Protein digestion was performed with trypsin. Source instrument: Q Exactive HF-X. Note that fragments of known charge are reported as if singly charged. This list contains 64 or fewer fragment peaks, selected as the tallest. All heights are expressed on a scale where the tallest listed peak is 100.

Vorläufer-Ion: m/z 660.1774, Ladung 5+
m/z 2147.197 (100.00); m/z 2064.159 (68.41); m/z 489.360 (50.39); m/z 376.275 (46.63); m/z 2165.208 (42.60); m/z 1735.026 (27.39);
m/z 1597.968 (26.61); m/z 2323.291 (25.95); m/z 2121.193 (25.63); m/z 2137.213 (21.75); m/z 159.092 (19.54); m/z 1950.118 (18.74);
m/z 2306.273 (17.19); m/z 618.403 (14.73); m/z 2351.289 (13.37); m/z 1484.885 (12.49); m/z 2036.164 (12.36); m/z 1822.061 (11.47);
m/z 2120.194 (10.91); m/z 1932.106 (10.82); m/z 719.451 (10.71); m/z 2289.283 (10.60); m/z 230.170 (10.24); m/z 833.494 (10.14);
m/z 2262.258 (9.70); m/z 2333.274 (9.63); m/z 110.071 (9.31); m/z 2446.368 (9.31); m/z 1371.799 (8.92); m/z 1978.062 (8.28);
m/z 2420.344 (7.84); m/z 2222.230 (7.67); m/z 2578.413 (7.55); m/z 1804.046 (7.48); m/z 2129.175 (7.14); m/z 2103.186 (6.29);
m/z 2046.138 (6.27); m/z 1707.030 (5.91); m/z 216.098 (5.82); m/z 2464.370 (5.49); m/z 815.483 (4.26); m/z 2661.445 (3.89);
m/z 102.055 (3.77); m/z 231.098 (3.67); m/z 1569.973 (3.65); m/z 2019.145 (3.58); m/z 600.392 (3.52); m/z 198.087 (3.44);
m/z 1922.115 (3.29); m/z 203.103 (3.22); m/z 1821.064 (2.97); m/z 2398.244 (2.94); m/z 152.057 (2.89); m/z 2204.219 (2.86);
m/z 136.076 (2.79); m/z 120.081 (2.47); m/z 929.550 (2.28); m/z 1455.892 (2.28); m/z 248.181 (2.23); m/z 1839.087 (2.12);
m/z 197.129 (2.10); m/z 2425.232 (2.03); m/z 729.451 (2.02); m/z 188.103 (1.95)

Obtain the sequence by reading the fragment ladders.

The neutral mass of the precursor (m/z 660.1774, 5+) is 3295.851 Da.

Stepping through the y ions from the C-terminus, beginning from water plus a proton (19.018):
y1 376.275: +357.257 = K(+229.16)
y2 489.360: +113.085 = L/I
y3 618.403: +129.043 = E
y4 719.451: +101.048 = T
y5 833.494: +114.043 = N
Remainder from the last y ion to MH+: 2463.36 = an unassigned stretch

b fragments, read from the N-terminus, starting with one proton (1.007):
b 1371.799: +1370.792 = an unassigned stretch
b 1484.885: +113.086 = L/I
b 1597.968: +113.083 = L/I
b 1735.026: +137.058 = H
b 1822.061: +87.035 = S
b 1950.118: +128.057 = Q
b 2064.159: +114.041 = N
b 2165.208: +101.049 = T
b 2351.289: +186.081 = W
b 2464.370: +113.081 = L/I
b 2578.413: +114.043 = N

Putting the steps together: [1370.792 Da]LLHSQNTWLNTELK(tmt). This is not a full sequence. Mass does not tell L from I, so L stands for either.

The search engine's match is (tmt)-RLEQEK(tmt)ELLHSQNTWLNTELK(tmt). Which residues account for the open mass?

1370.792 = (tmt)-RLEQEK(tmt)E (calculated 1370.792)
Calculated mass 3295.850 Da; observed 3295.851 Da.

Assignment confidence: 0.99
What each peak is:
m/z 102.055: imm(E)
m/z 110.071: imm(H)
m/z 159.092: imm(W)
m/z 188.103: internal SQ-CO
m/z 198.087: internal SQ-H2O
m/z 203.103: internal TE-CO
m/z 216.098: internal SQ
m/z 230.170: cleaved tag
m/z 231.098: internal TE
m/z 376.275: y(1)
m/z 489.360: y(2)
m/z 600.392: y(3)-H2O
m/z 618.403: y(3)
m/z 719.451: y(4)
m/z 815.483: y(5)-H2O
m/z 833.494: y(5)
m/z 929.550: y(6)-NH3
m/z 1371.799: b(7)
m/z 1484.885: b(8)
m/z 1569.973: a(9)
m/z 1597.968: b(9)
m/z 1707.030: a(10)
m/z 1735.026: b(10)
m/z 1804.046: b(11)-H2O
m/z 1822.061: b(11)
m/z 1922.115: a(12)
m/z 1932.106: b(12)-H2O
m/z 1950.118: b(12)
m/z 2036.164: a(13)
m/z 2046.138: b(13)-H2O
m/z 2064.159: b(13)
m/z 2137.213: a(14)
m/z 2147.197: b(14)-H2O
m/z 2165.208: b(14)
m/z 2323.291: a(15)
m/z 2333.274: b(15)-H2O
m/z 2351.289: b(15)
m/z 2446.368: b(16)-H2O
m/z 2464.370: b(16)
m/z 2578.413: b(17)
m/z 2661.445: b(18)-H2O